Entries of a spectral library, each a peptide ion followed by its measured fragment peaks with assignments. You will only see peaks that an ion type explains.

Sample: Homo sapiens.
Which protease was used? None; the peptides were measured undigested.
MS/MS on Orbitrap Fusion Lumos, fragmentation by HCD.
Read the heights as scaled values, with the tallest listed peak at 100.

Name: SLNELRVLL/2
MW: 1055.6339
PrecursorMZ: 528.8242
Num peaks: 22
132.102 16 y1
173.128 97 a2
201.123 26 b2
215.139 12 int(EL-CO)
216.098 4 int(NE-CO)
226.082 4 int(NE-H2O)
243.133 4 int(EL)
244.093 5 int(NE)
245.186 6 y2
315.166 4 b3
357.200 5 b6++
500.357 8 y4
513.280 5 int(NELR)
613.439 27 y5
713.396 12 b6
742.482 22 y6
784.465 6 a7
795.439 4 b7-NH3
812.463 24 b7
839.497 8 y7-NH3
856.525 100 y7
925.540 7 b8
Chance of being right: 0.99

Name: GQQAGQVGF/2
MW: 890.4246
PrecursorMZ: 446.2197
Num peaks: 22
120.081 75 immonium F
129.066 12 int(AG)
129.102 18 int(VG-CO)
157.097 7 int(VG)
166.086 100 y1
169.061 20 b2-NH3
186.087 53 b2
200.103 7 int(QA)
223.108 80 y2
257.125 29 int(QQ)
285.156 9 int(GQV)
297.119 14 b3-NH3
314.146 25 b3
322.176 12 y3
356.193 6 int(AGQV)
367.173 6 b4-H2O
368.156 23 b4-NH3
385.183 21 b4
425.178 11 b5-NH3
442.205 14 b5
553.236 13 b6-NH3
570.263 19 b6
Chance of being right: 0.99

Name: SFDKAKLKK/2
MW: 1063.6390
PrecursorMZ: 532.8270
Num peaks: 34
120.081 4 immonium F
129.102 60 y1-H2O
130.086 18 y1-NH3
147.113 49 y1
207.113 79 a2
235.108 23 b2
242.186 7 int(KL)
244.129 15 int(DK)
257.197 6 y2-H2O
263.103 4 int(FD)
275.208 16 y2
350.134 18 b3
358.263 10 y6++
370.281 8 y3-H2O
388.292 11 y3
406.771 9 y7-H2O++
415.776 31 y7++
441.318 10 int(KAKL)
459.774 45 b8++
478.229 9 b4
480.305 4 y8-H2O++
489.311 20 y8++
516.387 11 y4
523.822 100 parent-H2O++
549.266 17 b5
587.424 36 y5
677.362 19 b6
715.519 27 y6
762.450 4 a7
772.436 17 b7-H2O
790.446 47 b7
812.535 9 y7-H2O
830.546 68 y7
918.540 31 b8
Chance of being right: 0.99

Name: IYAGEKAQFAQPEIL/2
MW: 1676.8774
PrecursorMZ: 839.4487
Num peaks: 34
120.081 9 immonium F
136.076 18 immonium Y
199.107 17 int(PE-CO)
200.103 5 int(AQ)
226.118 6 int(QP)
227.102 100 int(PE)
245.185 19 y2
249.159 25 a2
277.155 17 b2
337.150 4 int(QPE-H2O)
340.186 44 int(PEI)
347.171 7 int(AQF)
348.192 4 b3
355.161 4 int(QPE)
386.205 4 int(AGEK)
421.174 4 int(YAGE)
453.271 6 y4-H2O
471.281 55 y4
504.763 5 b9++
534.260 5 b5
581.332 6 y5-H2O
657.333 4 y12-NH3++
662.345 4 b6
715.381 5 b7-H2O
733.384 9 b7
861.446 17 b8
1008.519 19 b9
1062.520 4 b10-NH3
1079.550 22 b10
1189.599 7 b11-H2O
1190.593 14 b11-NH3
1207.609 48 b11
1401.734 4 y13
1433.701 7 b13
Chance of being right: 0.99